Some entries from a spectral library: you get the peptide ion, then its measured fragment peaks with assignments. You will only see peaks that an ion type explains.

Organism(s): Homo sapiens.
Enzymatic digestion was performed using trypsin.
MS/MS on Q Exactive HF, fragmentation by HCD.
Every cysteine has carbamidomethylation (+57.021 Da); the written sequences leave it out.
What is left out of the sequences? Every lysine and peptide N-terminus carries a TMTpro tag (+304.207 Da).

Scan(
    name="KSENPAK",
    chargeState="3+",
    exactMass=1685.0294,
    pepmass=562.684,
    msms=[
    (305.214, 633, "tag ion"),
    (369.261, 165, "b1^2"),
    (451.321, 850, "y1"),
    (477.300, 267, "b3^2"),
    (522.358, 279, "y2"),
    (534.321, 673, "b4^2"),
    (582.849, 89, "b5^2"),
    (618.365, 121, "b6^2"),
    (619.411, 1000, "y3"),
    (733.452, 249, "y4"),
    (949.528, 145, "y6"),
    (1067.629, 120, "b4")
]
)
Posterior probability: 95%

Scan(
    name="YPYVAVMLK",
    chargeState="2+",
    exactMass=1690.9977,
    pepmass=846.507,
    msms=[
    (136.076, 20, "immonium Y"),
    (233.129, 44, "internal PY-CO"),
    (261.124, 95, "internal PY"),
    (270.181, 11, "internal VAV"),
    (302.154, 21, "internal AVM"),
    (305.215, 261, "tag ion"),
    (360.192, 102, "internal PYV"),
    (431.229, 132, "internal PYVA"),
    (440.283, 455, "a1"),
    (451.321, 345, "y1"),
    (468.278, 1000, "b1"),
    (530.298, 78, "internal PYVAV"),
    (564.405, 198, "y2"),
    (565.332, 19, "b2"),
    (661.339, 63, "internal PYVAVM"),
    (695.446, 258, "y3"),
    (700.400, 57, "a3"),
    (728.395, 150, "b3"),
    (794.515, 134, "y4"),
    (799.470, 51, "a4"),
    (827.464, 147, "b4"),
    (865.552, 197, "y5"),
    (870.508, 13, "a5"),
    (898.501, 174, "b5"),
    (964.622, 74, "y6"),
    (969.576, 20, "a6"),
    (997.569, 137, "b6"),
    (1127.683, 14, "y7"),
    (1128.603, 71, "b7"),
    (1224.737, 258, "y8"),
    (1241.696, 35, "b8")
]
)
Posterior probability: 99%

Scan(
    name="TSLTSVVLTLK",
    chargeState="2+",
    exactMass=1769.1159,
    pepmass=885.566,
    msms=[
    (305.214, 305, "tag ion"),
    (378.268, 79, "a1"),
    (406.263, 409, "b1"),
    (451.320, 956, "y1"),
    (465.299, 41, "a2"),
    (475.285, 95, "b2-H2O"),
    (493.295, 317, "b2"),
    (564.404, 493, "y2"),
    (578.384, 163, "a3"),
    (588.370, 63, "b3-H2O"),
    (606.378, 366, "b3"),
    (665.452, 731, "y3"),
    (689.416, 63, "b4-H2O"),
    (707.426, 337, "b4"),
    (776.450, 203, "b5-H2O"),
    (778.537, 578, "y4"),
    (794.458, 523, "b5"),
    (865.532, 151, "a6"),
    (875.516, 394, "b6-H2O"),
    (877.607, 448, "y5"),
    (893.527, 647, "b6"),
    (964.600, 49, "a7"),
    (974.583, 44, "b7-H2O"),
    (976.672, 121, "y6"),
    (992.595, 1000, "b7"),
    (1063.702, 116, "y7"),
    (1105.679, 571, "b8"),
    (1164.753, 191, "y8"),
    (1188.715, 226, "b9-H2O"),
    (1206.725, 245, "b9"),
    (1277.829, 55, "y9"),
    (1301.802, 155, "b10-H2O"),
    (1364.867, 65, "y10")
]
)
Posterior probability: 99%

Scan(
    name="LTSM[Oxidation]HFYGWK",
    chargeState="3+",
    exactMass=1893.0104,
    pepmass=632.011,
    msms=[
    (110.072, 1000, "immonium H"),
    (120.081, 117, "immonium F"),
    (136.076, 52, "immonium Y"),
    (159.092, 31, "immonium W"),
    (257.140, 50, "internal HF-CO"),
    (283.144, 43, "internal FY-CO"),
    (285.135, 35, "internal HF"),
    (305.214, 75, "tag ion"),
    (311.139, 11, "internal FY"),
    (368.160, 12, "internal FYG"),
    (390.303, 34, "a1"),
    (418.299, 112, "b1"),
    (445.740, 120, "b5^2"),
    (451.320, 321, "y1"),
    (501.336, 16, "b2-H2O"),
    (519.277, 31, "b6^2"),
    (519.346, 88, "b2"),
    (571.308, 11, "y6^2"),
    (578.384, 25, "a3"),
    (588.368, 117, "b3-H2O"),
    (606.379, 235, "b3"),
    (610.680, 11, "prec-CH4SO^3"),
    (637.400, 108, "y2"),
    (689.416, 368, "b4-CH4SO"),
    (694.421, 304, "y3"),
    (735.404, 57, "b4-H2O"),
    (753.414, 358, "b4"),
    (826.475, 43, "b5-CH4SO"),
    (857.485, 248, "y4"),
    (862.480, 12, "a5"),
    (890.474, 22, "b5"),
    (973.546, 12, "b6-CH4SO"),
    (1004.553, 65, "y5"),
    (1141.618, 10, "y6")
]
)
Posterior probability: 99%

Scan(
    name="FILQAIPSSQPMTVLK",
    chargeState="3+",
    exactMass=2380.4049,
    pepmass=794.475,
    msms=[
    (101.071, 169, "immonium Q"),
    (120.081, 51, "immonium F"),
    (167.082, 56, "internal PS-H2O"),
    (185.092, 187, "internal PS"),
    (201.106, 70, "internal PM-CO"),
    (211.144, 58, "internal IP"),
    (216.098, 67, "internal SQ"),
    (229.101, 75, "internal PM"),
    (242.150, 134, "internal LQ"),
    (282.181, 70, "internal AIP"),
    (305.215, 294, "tag ion"),
    (312.138, 164, "internal PMT-H2O"),
    (330.149, 114, "internal PMT"),
    (400.183, 241, "internal PSSQ"),
    (439.278, 153, "y5-H2O^2"),
    (451.320, 980, "y1"),
    (452.283, 302, "b1"),
    (496.811, 77, "y6^2"),
    (542.297, 55, "internal PMTVL"),
    (564.405, 902, "y2"),
    (565.368, 564, "b2"),
    (663.471, 223, "y3"),
    (678.453, 542, "b3"),
    (764.518, 217, "y4"),
    (806.509, 474, "b4"),
    (877.548, 1000, "b5"),
    (990.633, 590, "b6"),
    (992.615, 596, "y6"),
    (1391.787, 99, "y10")
]
)
Posterior probability: 99%

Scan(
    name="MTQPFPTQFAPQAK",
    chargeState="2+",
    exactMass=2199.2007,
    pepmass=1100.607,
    msms=[
    (181.097, 17, "internal PT-H2O"),
    (199.108, 23, "internal PT"),
    (217.133, 32, "internal PF-CO"),
    (226.119, 27, "internal QP"),
    (230.114, 18, "internal TQ"),
    (245.128, 30, "internal PF"),
    (297.156, 22, "internal APQ"),
    (305.214, 157, "tag ion"),
    (309.156, 40, "internal TQP-H2O"),
    (327.166, 72, "internal TQP"),
    (408.260, 107, "a1"),
    (436.255, 316, "b1"),
    (451.320, 305, "y1"),
    (474.235, 56, "internal TQPF"),
    (509.308, 34, "a2"),
    (519.292, 37, "b2-H2O"),
    (522.357, 219, "y2"),
    (537.303, 235, "b2"),
    (545.273, 59, "internal PTQFA"),
    (571.285, 30, "internal PFPTQ"),
    (633.392, 20, "y3-NH3"),
    (637.367, 143, "a3"),
    (647.352, 129, "b3-H2O"),
    (650.417, 31, "y3"),
    (665.362, 585, "b3"),
    (729.458, 24, "y4-H2O"),
    (730.445, 23, "y4-NH3"),
    (747.469, 1000, "y4"),
    (762.414, 61, "b4"),
    (818.506, 231, "y5"),
    (881.488, 166, "a5"),
    (909.483, 358, "b5"),
    (965.574, 89, "y6"),
    (1076.610, 29, "y7-NH3"),
    (1091.609, 21, "prec-H2O^2"),
    (1093.624, 45, "y7"),
    (1194.682, 22, "y8"),
    (1235.642, 52, "b8"),
    (1274.710, 18, "y9-NH3"),
    (1291.735, 176, "y9"),
    (1354.718, 20, "a9"),
    (1382.710, 60, "b9"),
    (1438.795, 17, "y10"),
    (1453.750, 77, "b10"),
    (1535.855, 92, "y11")
]
)
Posterior probability: 99%